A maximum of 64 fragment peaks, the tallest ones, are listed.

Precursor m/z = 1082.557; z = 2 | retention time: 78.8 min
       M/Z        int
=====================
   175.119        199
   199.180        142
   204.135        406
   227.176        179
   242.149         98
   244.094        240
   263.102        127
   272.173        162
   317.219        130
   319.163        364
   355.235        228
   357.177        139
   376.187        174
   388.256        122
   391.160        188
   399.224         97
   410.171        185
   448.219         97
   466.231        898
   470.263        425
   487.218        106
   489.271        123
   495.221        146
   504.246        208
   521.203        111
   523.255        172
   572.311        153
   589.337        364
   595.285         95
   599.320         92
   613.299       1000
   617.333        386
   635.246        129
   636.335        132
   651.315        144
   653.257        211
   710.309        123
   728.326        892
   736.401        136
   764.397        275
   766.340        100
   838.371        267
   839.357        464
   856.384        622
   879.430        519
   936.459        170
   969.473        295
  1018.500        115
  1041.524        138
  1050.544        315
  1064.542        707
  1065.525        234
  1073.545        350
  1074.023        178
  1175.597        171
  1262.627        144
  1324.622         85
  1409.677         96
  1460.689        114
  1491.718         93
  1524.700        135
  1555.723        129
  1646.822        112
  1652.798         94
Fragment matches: y2 204.135, y3 317.219, y4 388.256, b4 399.224, parent-CH4SO^2 1050.544, parent-H2O^2 1073.545, parent-NH3^2 1074.023, y11 1175.597, y12 1262.627, y13 1409.677, y14-CH4SO 1460.689, y14 1524.700, y15 1652.798
Top hit: EVGLLKDM[Oxidation]SPLSETEMALGK (90%)
Modifications: oxidation on M8
Elemental formula: C92H158N22O33S2
Calculated mass: 2163.0803 Da
Matched intensity: 15%
Bonds covered: 9 of 19
From protein: Microtubule-associated protein 4 (MAP4, P27816)
Residues: 499-518
Species: Homo sapiens
Observed mass: 2163.099 Da

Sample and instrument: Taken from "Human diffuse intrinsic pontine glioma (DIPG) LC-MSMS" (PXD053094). Derived from Homo sapiens. Sample details: material: anti-Flag immunoprecipitate from whole-cell lysate; extract: Flag affinity pull-down, SDS-PAGE gel bands. The peptides result from digestion with trypsin. Instrument used: Q Exactive HF. Fragmentation used: HCD.